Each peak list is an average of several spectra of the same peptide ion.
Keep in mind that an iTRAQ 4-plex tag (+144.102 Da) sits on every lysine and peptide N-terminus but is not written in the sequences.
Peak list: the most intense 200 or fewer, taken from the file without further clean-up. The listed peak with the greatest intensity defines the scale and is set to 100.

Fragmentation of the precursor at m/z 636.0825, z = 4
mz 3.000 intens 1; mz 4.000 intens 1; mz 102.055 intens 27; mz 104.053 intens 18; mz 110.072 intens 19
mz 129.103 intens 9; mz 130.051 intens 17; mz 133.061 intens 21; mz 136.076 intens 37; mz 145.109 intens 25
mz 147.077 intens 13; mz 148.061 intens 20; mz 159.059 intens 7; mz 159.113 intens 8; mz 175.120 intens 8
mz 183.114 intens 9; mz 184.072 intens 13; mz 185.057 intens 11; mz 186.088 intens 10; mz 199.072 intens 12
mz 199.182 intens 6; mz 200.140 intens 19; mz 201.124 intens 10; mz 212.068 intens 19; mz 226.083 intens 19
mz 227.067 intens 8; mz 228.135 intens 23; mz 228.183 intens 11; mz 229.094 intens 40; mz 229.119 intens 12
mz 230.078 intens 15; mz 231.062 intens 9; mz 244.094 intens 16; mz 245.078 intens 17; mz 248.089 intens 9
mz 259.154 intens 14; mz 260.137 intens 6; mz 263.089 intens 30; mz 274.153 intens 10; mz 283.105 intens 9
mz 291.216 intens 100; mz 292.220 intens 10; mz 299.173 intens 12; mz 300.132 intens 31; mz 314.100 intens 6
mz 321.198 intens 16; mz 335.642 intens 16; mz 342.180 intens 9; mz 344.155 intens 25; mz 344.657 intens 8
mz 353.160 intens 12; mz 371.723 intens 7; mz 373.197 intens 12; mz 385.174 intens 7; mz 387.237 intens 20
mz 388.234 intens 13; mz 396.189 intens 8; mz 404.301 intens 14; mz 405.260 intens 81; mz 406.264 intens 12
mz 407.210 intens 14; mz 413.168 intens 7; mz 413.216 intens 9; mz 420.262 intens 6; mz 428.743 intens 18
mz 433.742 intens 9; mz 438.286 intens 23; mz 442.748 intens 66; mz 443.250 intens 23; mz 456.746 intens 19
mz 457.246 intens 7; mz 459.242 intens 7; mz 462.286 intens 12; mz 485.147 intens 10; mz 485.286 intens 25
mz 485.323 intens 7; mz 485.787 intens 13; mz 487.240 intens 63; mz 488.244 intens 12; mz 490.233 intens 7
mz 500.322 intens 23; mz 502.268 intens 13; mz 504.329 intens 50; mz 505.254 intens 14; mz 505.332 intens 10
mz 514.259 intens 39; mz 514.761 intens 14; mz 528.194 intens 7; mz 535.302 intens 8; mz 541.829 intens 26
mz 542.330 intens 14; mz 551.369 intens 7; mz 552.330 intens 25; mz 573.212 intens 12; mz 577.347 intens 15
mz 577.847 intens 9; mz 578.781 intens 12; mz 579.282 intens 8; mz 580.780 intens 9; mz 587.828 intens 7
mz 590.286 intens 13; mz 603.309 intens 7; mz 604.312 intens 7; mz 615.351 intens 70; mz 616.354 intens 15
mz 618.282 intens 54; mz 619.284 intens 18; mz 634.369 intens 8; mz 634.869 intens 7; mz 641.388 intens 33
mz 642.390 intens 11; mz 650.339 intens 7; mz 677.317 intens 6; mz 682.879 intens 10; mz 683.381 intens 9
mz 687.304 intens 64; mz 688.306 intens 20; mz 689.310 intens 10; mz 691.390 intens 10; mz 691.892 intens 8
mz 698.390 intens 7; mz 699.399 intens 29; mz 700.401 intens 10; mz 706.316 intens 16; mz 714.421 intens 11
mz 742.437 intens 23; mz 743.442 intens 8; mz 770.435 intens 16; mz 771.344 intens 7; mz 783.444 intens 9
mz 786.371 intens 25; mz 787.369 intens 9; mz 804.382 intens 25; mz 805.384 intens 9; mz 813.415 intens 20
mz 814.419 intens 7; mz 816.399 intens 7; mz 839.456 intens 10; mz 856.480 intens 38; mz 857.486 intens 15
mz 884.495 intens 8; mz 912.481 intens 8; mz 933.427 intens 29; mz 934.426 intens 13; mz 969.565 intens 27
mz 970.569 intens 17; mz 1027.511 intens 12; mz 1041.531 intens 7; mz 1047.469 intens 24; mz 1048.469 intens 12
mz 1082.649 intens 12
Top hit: NNNMSVENLNNALLNTHVNK, probability 0.99
Elemental formula: C100[13C]6H177N33[15N]2O35S
Explained intensity: 55%
Cleavages seen: 18 of 19
Order not fixed by the main ion series: S5-V6
Fragment annotation: 102.055 is imm(E), 104.053 is imm(M), 110.072 is imm(H), 145.109 is whole tag, 186.088 is internal NA, 200.140 is internal NL-CO, 201.124 is internal VE-CO, 226.083 is internal EN-H2O, 228.135 is internal NL, 229.094 is internal NN, 229.119 is internal VE, 244.094 is internal EN, 259.154 is b1, 291.216 is y1, 292.220 is y1 13C, 299.173 is internal NAL, 300.132 is internal NNA, 321.198 is y4++, 342.180 is internal NLN, 353.160 is internal NTH, 371.723 is y5++, 373.197 is b2, 388.234 is y2-NH3, 405.260 is y2, 406.264 is y2 13C, 413.216 is internal LNNA, 428.743 is y6++, 459.242 is a3, 485.286 is y7++, 485.787 is y7++ 13C, 487.240 is b3, 488.244 is b3 13C, 504.329 is y3, 505.332 is y3 13C, 541.829 is y8++, 542.330 is y8++ 13C, 577.347 is y9++, 577.847 is y9++ 13C, 590.286 is a4, 618.282 is b4, 619.284 is b4 13C, 634.369 is y10++, 634.869 is y10++ 13C, 641.388 is y4, 642.390 is y4 13C, 682.879 is y11-NH3++, 683.381 is y11-NH3++ 13C, 687.304 is b5-H2O, 688.306 is b5-H2O 13C, 689.310 is b5-H2O 13C2, 691.390 is y11++, 691.892 is y11++ 13C, 742.437 is y5, 743.442 is y5 13C, 786.371 is b6-H2O, 787.369 is b6-H2O 13C, 804.382 is b6, 805.384 is b6 13C, 839.456 is y6-NH3, 856.480 is y6, 857.486 is y6 13C, 933.427 is b7, 934.426 is b7 13C, 969.565 is y7, 970.569 is y7 13C, 1047.469 is b8, 1048.469 is b8 13C, 1082.649 is y8

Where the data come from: The sample was sourced from Plasmodium falciparum. Fragmented using HCD.